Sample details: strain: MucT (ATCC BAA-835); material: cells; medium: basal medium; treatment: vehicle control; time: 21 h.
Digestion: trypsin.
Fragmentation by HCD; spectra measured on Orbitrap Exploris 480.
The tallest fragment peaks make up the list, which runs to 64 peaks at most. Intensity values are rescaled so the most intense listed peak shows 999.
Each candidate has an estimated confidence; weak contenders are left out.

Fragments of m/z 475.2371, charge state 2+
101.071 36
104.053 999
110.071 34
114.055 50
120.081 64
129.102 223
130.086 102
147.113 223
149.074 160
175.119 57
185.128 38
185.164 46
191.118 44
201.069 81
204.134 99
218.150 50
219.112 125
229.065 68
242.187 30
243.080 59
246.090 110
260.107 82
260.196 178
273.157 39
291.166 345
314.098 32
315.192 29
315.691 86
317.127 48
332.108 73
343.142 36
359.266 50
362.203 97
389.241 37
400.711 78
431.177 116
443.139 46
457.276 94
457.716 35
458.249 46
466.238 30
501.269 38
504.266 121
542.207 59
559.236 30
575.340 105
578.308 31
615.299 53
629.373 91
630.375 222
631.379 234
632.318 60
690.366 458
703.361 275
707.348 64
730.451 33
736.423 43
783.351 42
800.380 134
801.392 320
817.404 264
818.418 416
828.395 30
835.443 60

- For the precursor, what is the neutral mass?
  Neutral mass: 948.460 Da; formula: (m/z − 1.00728) × 2.

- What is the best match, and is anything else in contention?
  #1 MQDSEVIK [99%]

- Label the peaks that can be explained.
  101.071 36 imm(Q)
104.053 999 imm(M)
110.071 34 unknown
114.055 50 unknown
120.081 64 unknown
129.102 223 y(1)-H2O
130.086 102 y(1)-NH3
147.113 223 y(1)
149.074 160 unknown
175.119 57 unknown
185.128 38 unknown
185.164 46 unknown
191.118 44 unknown
201.069 81 unknown
204.134 99 unknown
218.150 50 unknown
219.112 125 unknown
229.065 68 unknown
242.187 30 y(2)-H2O
243.080 59 b(2)-NH3
246.090 110 unknown
260.107 82 b(2)
260.196 178 y(2)
273.157 39 unknown
291.166 345 unknown
314.098 32 int DSE-H2O
315.192 29 unknown
315.691 86 unknown
317.127 48 unknown
332.108 73 int DSE
343.142 36 unknown
359.266 50 y(3)
362.203 97 unknown
389.241 37 unknown
400.711 78 y(7)-H2O++
431.177 116 int DSEV
443.139 46 unknown
457.276 94 unknown
457.716 35 unknown
458.249 46 unknown
466.238 30 unknown
501.269 38 unknown
504.266 121 unknown
542.207 59 unknown
559.236 30 unknown
575.340 105 y(5)
578.308 31 unknown
615.299 53 unknown
629.373 91 unknown
630.375 222 unknown
631.379 234 unknown
632.318 60 unknown
690.366 458 y(6)
703.361 275 unknown
707.348 64 unknown
730.451 33 unknown
736.423 43 unknown
783.351 42 unknown
800.380 134 unknown
801.392 320 y(7)-NH3
817.404 264 unknown
818.418 416 y(7)
828.395 30 unknown
835.443 60 unknown

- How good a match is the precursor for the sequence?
  The calculated value is m/z 475.2366, and the resulting error is +1.1 ppm.